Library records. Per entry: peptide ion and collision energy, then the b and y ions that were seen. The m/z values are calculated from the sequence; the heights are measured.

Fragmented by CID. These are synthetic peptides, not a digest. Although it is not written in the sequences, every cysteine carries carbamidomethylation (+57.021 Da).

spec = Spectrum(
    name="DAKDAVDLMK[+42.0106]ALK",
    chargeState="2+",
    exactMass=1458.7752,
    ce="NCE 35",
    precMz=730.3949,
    mz=[260.1969, 315.1663, 331.2340, 373.2357, 414.7085, 430.1932, 430.7491, 501.3395, 565.2816, 600.2988, 600.8001, 632.3800, 637.3629, 657.3421, 672.8814, 715.3257, 745.4641, 828.4098, 860.4910, 959.5594, 1030.5966, 1129.5558, 1145.6234, 1200.5929, 1273.7184, 1313.6770],
    ab=[3, 9, 8, 2, 2, 23, 1, 35, 3, 34, 5, 21, 76, 2, 82, 22, 41, 8, 93, 69, 61, 9, 100, 10, 1, 14],
    ann=["y2", "b3", "y3", "y6++", "b8++", "b4", "y7++", "y4", "b10++", "b6", "b11++", "y5", "y11++", "b12++", "y12++", "b7", "y6", "b8", "y7", "y8", "y9", "b10", "y10", "b11", "y11", "b12"]
)

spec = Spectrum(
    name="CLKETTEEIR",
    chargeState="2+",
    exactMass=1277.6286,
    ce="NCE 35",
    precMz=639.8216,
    mz=[274.1220, 288.2030, 324.1716, 402.2169, 417.2456, 496.2237, 503.2642, 531.2595, 546.2882, 552.7657, 559.8062, 632.3073, 647.3359, 748.3835, 862.3975, 877.4261, 991.4401, 1005.5211, 1104.5242],
    ab=[12, 34, 1, 5, 16, 3, 46, 16, 8, 3, 7, 5, 13, 59, 7, 100, 34, 54, 5],
    ann=["b2", "y2", "y5++", "b3", "y3", "b8++", "y8++", "b4", "y4", "b9++", "y9++", "b5", "y5", "y6", "b7", "y7", "b8", "y8", "b9"]
)

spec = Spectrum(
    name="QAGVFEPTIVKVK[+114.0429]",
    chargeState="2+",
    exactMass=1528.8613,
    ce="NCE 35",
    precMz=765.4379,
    mz=[261.1557, 356.1928, 360.2242, 449.7896, 488.3191, 503.2613, 514.3110, 587.3875, 587.8452, 632.3038, 635.3637, 637.3793, 665.8901, 700.4716, 701.4086, 729.3566, 801.5193, 830.4043, 898.5720, 943.4883, 1027.6146, 1042.5568, 1170.6517, 1174.6830, 1269.7201, 1273.7515, 1330.7729],
    ab=[7, 6, 9, 5, 24, 4, 1, 29, 8, 13, 1, 2, 4, 11, 4, 4, 3, 1, 100, 6, 22, 6, 3, 27, 5, 1, 3],
    ann=["y1", "b4", "y2", "y7++", "y3", "b5", "y8++", "y4", "y9++", "b6", "b12++", "y10++", "y11++", "y5", "y12++", "b7", "y6", "b8", "y7", "b9", "y8", "b10", "b11", "y9", "b12", "y10", "y11"]
)

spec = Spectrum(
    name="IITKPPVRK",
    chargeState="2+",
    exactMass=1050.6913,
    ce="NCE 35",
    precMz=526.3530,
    mz=[227.1754, 298.6976, 328.2231, 362.7451, 413.2689, 453.3002, 456.3181, 469.8109, 499.3351, 596.3879, 724.4828, 825.5305, 905.5931],
    ab=[8, 7, 10, 3, 25, 9, 3, 11, 6, 100, 8, 21, 2],
    ann=["b2", "y5++", "b3", "y6++", "y7++", "b8++", "b4", "y8++", "y4", "y5", "y6", "y7", "b8"]
)

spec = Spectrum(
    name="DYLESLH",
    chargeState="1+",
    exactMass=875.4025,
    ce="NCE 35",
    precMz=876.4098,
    mz=[269.1608, 279.0975, 356.1928, 392.1816, 485.2354, 521.2242, 598.3195, 608.2562, 721.3403, 761.3828],
    ab=[9, 11, 32, 24, 24, 24, 40, 46, 86, 100],
    ann=["y2", "b2", "y3", "b3", "y4", "b4", "y5", "b5", "b6", "y6"]
)

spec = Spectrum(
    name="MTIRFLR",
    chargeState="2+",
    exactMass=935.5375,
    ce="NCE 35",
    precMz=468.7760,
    mz=[175.1190, 233.0954, 288.2030, 296.1899, 325.1782, 352.7319, 381.7202, 403.2558, 435.2714, 502.2806, 591.3726, 649.3490, 704.4566, 762.4331],
    ab=[67, 21, 12, 12, 2, 26, 5, 17, 52, 21, 5, 24, 5, 100],
    ann=["y1", "b2", "y2", "y4++", "b5++", "y5++", "b6++", "y6++", "y3", "b4", "y4", "b5", "y5", "b6"]
)

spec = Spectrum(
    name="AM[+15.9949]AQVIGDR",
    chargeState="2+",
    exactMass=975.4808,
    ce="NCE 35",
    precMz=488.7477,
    mz=[175.1190, 219.0798, 290.1459, 347.1674, 379.7114, 418.1755, 453.2291, 460.2514, 517.2439, 559.3198, 630.3279, 687.3784, 758.4155, 802.3763],
    ab=[5, 30, 19, 69, 1, 19, 21, 70, 32, 40, 32, 31, 100, 4],
    ann=["y1", "b2", "y2", "y3", "y7++", "b4", "y8++", "y4", "b5", "y5", "b6", "y6", "y7", "b8"]
)

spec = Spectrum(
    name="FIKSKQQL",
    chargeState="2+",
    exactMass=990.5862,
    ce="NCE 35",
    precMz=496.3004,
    mz=[260.1605, 261.1598, 366.2242, 388.2191, 389.2547, 422.7662, 430.7531, 476.2867, 516.3140, 603.3461, 604.3817, 731.4410, 732.4403, 844.5251, 860.4988],
    ab=[4, 25, 79, 6, 7, 33, 35, 6, 5, 45, 21, 100, 38, 2, 2],
    ann=["y2", "b2", "y6++", "y3", "b3", "y7++", "b7++", "b4", "y4", "y5", "b5", "y6", "b6", "y7", "b7"]
)

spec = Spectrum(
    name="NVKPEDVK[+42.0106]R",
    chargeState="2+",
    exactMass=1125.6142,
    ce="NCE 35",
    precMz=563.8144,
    mz=[175.1190, 214.1186, 280.1635, 284.6581, 342.2136, 393.2112, 439.2664, 444.2929, 457.2587, 506.7929, 559.3198, 683.3359, 688.3624, 785.4152, 913.5101, 952.5098],
    ab=[1, 4, 2, 1, 2, 3, 2, 9, 20, 2, 1, 7, 2, 100, 8, 2],
    ann=["y1", "b2", "y4++", "b5++", "b3", "y6++", "b4", "y3", "y7++", "y8++", "y4", "b6", "y5", "y6", "y7", "b8"]
)

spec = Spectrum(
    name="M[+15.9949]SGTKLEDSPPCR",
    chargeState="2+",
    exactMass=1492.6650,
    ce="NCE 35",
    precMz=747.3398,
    mz=[235.0747, 393.1439, 432.2024, 487.2240, 521.2388, 529.2551, 551.2715, 601.7953, 616.2872, 630.3061, 634.3229, 660.2839, 673.8221, 731.3141, 763.3655, 860.3567, 878.3924, 965.4244, 973.4407, 1101.5358, 1202.5834, 1259.6049, 1319.5607, 1346.6368],
    ab=[2, 2, 3, 1, 2, 27, 3, 1, 100, 8, 7, 1, 7, 15, 3, 22, 55, 8, 25, 3, 2, 1, 2, 3],
    ann=["b2", "b4", "y3", "y8++", "b5", "y4", "y9++", "y10++", "y5", "y11++", "b6", "b12++", "y12++", "y6", "b7", "y7", "b8", "b9", "y8", "y9", "y10", "y11", "b12", "y12"]
)

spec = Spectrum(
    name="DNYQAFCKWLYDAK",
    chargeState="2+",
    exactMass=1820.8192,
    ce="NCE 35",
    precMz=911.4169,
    mz=[333.1768, 462.2529, 496.2402, 514.2188, 521.1990, 542.2682, 592.2361, 607.2584, 609.3243, 615.8024, 651.3210, 663.8004, 715.3503, 739.3046, 745.3321, 795.4036, 796.8820, 802.8456, 899.3352, 1027.4302, 1083.5292, 1213.5095, 1230.5975, 1301.6348, 1326.5936, 1429.6932, 1489.6569, 1604.6838, 1675.7209],
    ab=[31, 2, 85, 14, 2, 9, 4, 6, 84, 7, 7, 4, 5, 3, 4, 100, 38, 6, 3, 35, 8, 33, 2, 4, 65, 2, 46, 48, 16],
    ann=["y3", "y7++", "y4", "b8++", "b4", "y8++", "b5", "b9++", "y5", "y9++", "y10++", "b10++", "y11++", "b6", "b11++", "y6", "y12++", "b12++", "b7", "b8", "y8", "b9", "y9", "y10", "b10", "y11", "b11", "b12", "b13"]
)

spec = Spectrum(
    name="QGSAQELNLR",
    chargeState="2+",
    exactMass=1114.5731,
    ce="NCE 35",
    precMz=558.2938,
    mz=[175.1190, 186.0873, 273.1194, 288.2030, 344.1565, 386.7192, 402.2459, 422.2378, 465.7538, 472.2150, 494.2645, 515.3300, 601.2576, 644.3726, 714.3417, 772.4312, 828.3846, 843.4683, 930.5003, 941.4687, 987.5218],
    ab=[7, 3, 3, 26, 11, 10, 68, 5, 5, 3, 2, 63, 3, 100, 4, 49, 2, 44, 11, 2, 4],
    ann=["y1", "b2", "b3", "y2", "b4", "y6++", "y3", "y7++", "y8++", "b5", "y9++", "y4", "b6", "y5", "b7", "y6", "b8", "y7", "y8", "b9", "y9"]
)